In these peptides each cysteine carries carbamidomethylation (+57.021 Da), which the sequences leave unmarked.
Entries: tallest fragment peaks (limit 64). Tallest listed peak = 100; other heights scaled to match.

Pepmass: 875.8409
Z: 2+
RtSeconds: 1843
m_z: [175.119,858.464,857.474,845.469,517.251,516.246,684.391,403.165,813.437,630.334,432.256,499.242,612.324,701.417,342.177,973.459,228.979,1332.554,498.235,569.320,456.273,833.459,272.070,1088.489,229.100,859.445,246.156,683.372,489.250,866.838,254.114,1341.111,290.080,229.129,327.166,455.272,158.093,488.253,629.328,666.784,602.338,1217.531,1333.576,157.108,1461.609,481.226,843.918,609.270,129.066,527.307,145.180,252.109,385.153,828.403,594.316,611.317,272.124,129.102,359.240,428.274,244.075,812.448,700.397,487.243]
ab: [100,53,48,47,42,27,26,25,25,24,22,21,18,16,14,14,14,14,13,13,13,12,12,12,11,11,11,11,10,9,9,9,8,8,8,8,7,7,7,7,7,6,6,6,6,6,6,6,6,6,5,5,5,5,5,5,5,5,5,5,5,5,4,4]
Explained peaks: y7 at 813.44; y8 at 973.46; y8 2+ at 487.24; y9 at 1088.49; y10 at 1217.53; y10 2+ at 609.27; y11 at 1332.55; y11 2+ at 666.78; y12 at 1461.61; b2 at 290.08; y1-H2O at 129.10; b2-H2O at 272.07; prec-H2O 2+ at 866.84
Best match: ECEDEDCPFHGS[Formyl]LK [less likely, 35%]
Observed mass: 1749.667 Da

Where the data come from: The sample: organism: Metallosphaera javensis; material: whole cells; treatment: none (host monoculture). The sample was digested using trypsin. The measurements used Orbitrap Exploris 480 as the mass spectrometer and HCD for fragmentation.